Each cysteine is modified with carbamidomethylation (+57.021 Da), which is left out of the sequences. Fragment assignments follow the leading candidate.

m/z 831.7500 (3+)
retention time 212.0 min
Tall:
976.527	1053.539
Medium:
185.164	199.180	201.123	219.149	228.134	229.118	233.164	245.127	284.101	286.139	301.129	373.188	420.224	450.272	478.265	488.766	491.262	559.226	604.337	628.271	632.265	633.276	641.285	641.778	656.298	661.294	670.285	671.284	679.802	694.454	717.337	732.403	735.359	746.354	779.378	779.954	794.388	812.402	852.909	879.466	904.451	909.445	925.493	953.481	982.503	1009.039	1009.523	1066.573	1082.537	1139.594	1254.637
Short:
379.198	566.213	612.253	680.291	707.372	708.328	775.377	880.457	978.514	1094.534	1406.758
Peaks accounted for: y3 +SWK = 420.22; y4 +A = 491.26; y6 +QI = 732.40; y7 +F = 879.47; y8 +P = 976.53; y8^2 = 488.77; y9 +Y = 1139.59; b8 = 812.40; b10 +IG = 982.50; b11 +A = 1053.54; y13-18^2 = 775.38; b4-18 = 379.20; b5-18 = 478.27; b8-18 = 794.39; GIG internal = 228.13; PF internal = 245.13; WN internal = 301.13; PFQ internal = 373.19
Proposed peptides:
1. EPLGVCVGIGAWNYPFQIASWK at M+1 55%
2. EPLGVCVGIGAWN[Deamidated]YPFQIASWK 30%
Either deamidation, or the instrument picked a heavier isotope.
Protein's organism: Homo sapiens

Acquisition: Sampled organism(s): Homo sapiens. Sample conditions: material: cultured cells; medium: RPMI 1640 with 10% fetal calf serum. The proteins underwent trypsin digestion. Tandem mass spectra were obtained by HCD.